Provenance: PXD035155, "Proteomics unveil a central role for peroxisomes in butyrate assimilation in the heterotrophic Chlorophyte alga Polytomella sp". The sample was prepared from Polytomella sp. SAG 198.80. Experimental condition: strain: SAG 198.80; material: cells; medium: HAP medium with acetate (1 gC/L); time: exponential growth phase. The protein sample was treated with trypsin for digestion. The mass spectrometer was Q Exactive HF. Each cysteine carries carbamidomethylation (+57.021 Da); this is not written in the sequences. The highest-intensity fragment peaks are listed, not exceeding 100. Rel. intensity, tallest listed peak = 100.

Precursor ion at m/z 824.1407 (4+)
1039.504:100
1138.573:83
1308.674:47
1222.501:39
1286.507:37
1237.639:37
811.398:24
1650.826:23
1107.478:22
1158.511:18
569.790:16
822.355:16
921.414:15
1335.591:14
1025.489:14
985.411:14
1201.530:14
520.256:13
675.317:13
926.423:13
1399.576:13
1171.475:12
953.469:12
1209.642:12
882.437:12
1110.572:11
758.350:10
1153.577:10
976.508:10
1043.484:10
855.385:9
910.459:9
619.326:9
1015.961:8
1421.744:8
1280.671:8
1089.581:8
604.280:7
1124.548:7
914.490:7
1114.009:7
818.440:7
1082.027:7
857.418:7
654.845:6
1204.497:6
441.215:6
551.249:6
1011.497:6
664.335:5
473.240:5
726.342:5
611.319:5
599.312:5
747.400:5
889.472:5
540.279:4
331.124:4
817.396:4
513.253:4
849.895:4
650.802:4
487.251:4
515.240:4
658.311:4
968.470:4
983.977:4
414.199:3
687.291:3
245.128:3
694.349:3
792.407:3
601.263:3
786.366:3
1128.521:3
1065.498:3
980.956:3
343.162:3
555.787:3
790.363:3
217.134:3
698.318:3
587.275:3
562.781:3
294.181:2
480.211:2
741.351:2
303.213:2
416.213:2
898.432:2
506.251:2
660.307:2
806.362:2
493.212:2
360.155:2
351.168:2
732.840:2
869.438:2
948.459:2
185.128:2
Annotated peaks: 294.181 [y2 +FK], 441.215 [y3 +M[Oxidation]], 604.280 [y4 +Y], 675.317 [y5 +A], 822.355 [y6 +M[Oxidation]], 985.411 [y7 +Y], 493.212 [y7^2+], 1171.475 [y9 +GE], 1286.507 [y10 +D], 1399.576 [y11 +I], 185.128 [b2 +IA], 599.312 [b5 +EER], 811.398 [b7 +PD], 910.459 [b8 +V], 1039.504 [b9 +E], 520.256 [b9^2+], 1138.573 [b10 +V], 569.790 [b10^2+], 1237.639 [b11 +V], 619.326 [b11^2+], 1308.674 [b12 +A], 654.845 [b12^2+], 1421.744 [b13 +I], 1650.826 [b15 +ND], 540.279 [y4-CH4SO], 611.319 [y5-CH4SO], 758.350 [y6-CH4SO], 921.414 [y7-CH4SO], 1107.478 [y9-CH4SO], 1222.501 [y10-CH4SO], 1335.591 [y11-CH4SO], 817.396 [b15-NH3^2+], 1082.027 [b20-NH3^2+], 1110.572 [a10], 1209.642 [a11], 217.134 [internal PF-CO], 245.128 [internal PF], 343.162 [internal IND], 360.155 [internal DPF], 414.199 [internal AIND], 473.240 [internal DPFI]
Ranking: {"IAEERPDVEVVAINDPFIDGEYM[Oxidation]AYM[Oxidation]FK": "almost certain"}
PTMs: oxidation on M23 and oxidation on M26
Elemental formula: C148H221N33O48S2
Precursor mass error: +0.9 ppm
Explained intensity: 68%
Cleavages seen: 19 of 27
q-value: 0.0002
Measured neutral mass: 3292.534 Da